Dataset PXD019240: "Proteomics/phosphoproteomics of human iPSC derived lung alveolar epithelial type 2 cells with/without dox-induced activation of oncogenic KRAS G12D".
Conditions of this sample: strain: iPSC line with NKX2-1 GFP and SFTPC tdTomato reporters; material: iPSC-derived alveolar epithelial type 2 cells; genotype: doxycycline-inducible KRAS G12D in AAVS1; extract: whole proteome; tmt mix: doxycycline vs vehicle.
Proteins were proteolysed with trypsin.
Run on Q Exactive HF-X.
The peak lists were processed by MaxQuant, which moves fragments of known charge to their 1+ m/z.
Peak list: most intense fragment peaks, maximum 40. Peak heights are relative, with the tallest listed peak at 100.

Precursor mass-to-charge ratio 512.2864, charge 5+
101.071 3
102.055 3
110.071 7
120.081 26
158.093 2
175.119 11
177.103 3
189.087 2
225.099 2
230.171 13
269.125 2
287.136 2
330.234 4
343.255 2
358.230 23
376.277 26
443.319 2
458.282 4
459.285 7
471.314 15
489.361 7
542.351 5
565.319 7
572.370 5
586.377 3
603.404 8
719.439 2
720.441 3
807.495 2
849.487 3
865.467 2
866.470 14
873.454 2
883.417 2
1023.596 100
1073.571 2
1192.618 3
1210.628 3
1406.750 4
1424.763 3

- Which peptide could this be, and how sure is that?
  [+229.1629]-QLASEDISHITPTQGFNIK[+229.1629] 0.99

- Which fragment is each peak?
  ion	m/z
y1 +K[+229.1629]	376.28
y2 +I	489.36
y3 +N	603.40
y5 +GF	807.50
b1 +[+229.1629]-Q	358.23
b2 +L	471.31
b3 +A	542.35
b6 +SED	873.45
b8 +IS	1073.57
b9 +H	1210.63
b11 +IT	1424.76
y3-NH3	586.38
b9-H2O	1192.62
b11-H2O	1406.75
a1	330.23
a2	443.32
internal SH	225.10
internal TQG-H2O	269.13
internal TQG	287.14
imm. Q	101.07
imm. E	102.06
imm. H	110.07
imm. F	120.08
intact tag	230.17

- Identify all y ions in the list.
  y1, y2, y3 and y5.

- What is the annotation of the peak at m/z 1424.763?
  m/z 1424.763 is labelled b11, which refers to the first 11 residues (QLASEDISHIT), charge 1+.